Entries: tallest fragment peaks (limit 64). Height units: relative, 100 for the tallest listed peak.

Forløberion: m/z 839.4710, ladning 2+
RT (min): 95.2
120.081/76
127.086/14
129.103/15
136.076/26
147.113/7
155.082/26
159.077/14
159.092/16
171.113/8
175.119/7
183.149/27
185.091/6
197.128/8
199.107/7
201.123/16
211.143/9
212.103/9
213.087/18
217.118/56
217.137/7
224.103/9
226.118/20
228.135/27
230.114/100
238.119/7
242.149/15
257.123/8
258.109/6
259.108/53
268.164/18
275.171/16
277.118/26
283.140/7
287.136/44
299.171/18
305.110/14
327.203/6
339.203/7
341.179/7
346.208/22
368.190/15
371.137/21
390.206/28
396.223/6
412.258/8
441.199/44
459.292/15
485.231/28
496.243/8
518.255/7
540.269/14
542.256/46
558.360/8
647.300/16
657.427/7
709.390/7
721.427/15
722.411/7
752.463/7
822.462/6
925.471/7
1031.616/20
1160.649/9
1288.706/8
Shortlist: {"[+42.0106]-SFLQEFQVVVLAAGK": "fairly high"}
Theoretical neutral mass: 1676.9138 Da | Error: +8.2 ppm | Intensity explained: 28% | Bonds covered: 10 of 14 | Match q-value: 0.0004 | Species: Psylliodes chrysocephalus | Measured neutral mass: 1676.927 Da
Peak annotations:
120.081 imm. F
129.103 y1-18
147.113 y1
259.108 b2-18
275.171 y3
277.118 b2
327.203 int QVV
346.208 y4
390.206 b3
459.292 y5
518.255 b4
558.360 y6
647.300 b5
657.427 y7
1031.616 y10

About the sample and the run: Source species: Psylliodes chrysocephalus. Sample conditions: material: whole body, adult females (pool of 4). Digestion protease: trypsin. Instrument: Q Exactive (fragmentation by HCD).